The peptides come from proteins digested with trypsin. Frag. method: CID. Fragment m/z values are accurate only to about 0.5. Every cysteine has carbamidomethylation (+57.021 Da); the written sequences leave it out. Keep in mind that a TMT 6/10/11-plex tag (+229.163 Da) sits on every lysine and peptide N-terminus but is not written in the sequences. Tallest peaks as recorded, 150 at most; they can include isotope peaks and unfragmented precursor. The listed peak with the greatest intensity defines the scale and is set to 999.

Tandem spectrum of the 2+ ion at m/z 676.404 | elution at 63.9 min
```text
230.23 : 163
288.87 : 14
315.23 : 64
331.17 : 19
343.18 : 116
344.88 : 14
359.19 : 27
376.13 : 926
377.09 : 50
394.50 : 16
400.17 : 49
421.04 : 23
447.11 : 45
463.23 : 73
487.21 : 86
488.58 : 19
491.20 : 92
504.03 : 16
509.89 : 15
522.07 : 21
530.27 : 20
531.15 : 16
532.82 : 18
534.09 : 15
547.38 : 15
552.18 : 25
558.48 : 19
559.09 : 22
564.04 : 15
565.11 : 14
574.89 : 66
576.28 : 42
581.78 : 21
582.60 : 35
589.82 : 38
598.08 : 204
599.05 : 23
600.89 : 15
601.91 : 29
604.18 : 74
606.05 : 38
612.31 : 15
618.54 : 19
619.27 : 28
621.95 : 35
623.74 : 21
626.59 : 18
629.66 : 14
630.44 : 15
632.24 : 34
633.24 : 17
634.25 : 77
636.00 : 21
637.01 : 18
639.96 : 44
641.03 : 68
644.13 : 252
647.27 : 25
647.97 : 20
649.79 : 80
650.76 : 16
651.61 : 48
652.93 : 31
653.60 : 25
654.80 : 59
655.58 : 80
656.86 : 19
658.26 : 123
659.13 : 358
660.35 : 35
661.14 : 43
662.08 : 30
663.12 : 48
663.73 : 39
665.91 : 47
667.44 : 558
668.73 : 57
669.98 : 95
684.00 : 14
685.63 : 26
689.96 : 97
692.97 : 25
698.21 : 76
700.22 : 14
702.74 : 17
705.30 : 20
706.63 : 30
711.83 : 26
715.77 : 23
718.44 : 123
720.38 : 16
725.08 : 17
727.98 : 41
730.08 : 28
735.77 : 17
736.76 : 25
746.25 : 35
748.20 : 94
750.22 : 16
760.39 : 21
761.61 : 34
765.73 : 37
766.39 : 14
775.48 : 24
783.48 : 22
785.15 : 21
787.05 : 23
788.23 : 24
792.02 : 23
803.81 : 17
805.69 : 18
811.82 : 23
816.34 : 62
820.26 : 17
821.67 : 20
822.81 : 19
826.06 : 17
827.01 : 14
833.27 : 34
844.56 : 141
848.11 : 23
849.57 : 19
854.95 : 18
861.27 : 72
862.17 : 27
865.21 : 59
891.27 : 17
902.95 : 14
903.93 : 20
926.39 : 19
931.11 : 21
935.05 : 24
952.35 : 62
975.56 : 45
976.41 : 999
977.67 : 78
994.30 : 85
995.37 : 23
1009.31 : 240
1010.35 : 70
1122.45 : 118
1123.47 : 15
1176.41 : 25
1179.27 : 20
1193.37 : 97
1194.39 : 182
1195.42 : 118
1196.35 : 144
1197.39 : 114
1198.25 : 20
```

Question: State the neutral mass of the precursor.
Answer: The calculation (m/z − 1.00728) × 2 returns 1350.793 Da.

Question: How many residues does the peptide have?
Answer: 8 amino acid residues.

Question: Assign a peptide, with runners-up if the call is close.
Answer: LGSFNLDK, 0.99

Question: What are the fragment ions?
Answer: 315.23: a1 | 343.18: b1 | 359.19: y1-NH3 | 376.13: y1 | 377.09: y1+i | 400.17: b2 | 487.21: b3 | 491.20: y2 | 634.25: b4 | 667.44: prec-H2O^2 | 718.44: y4 | 748.20: b5 | 952.35: y6 | 976.41: b7 | 1009.31: y7 | 1010.35: y7+i

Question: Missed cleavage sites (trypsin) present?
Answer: No missed sites.

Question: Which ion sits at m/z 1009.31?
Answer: m/z 1009.31 is identified as y7, representing the last 7 residues (GSFNLDK), charge 1+.

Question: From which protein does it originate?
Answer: DNA repair protein XRCC4 (Xrcc4, Q924T3), residues 108 to 115.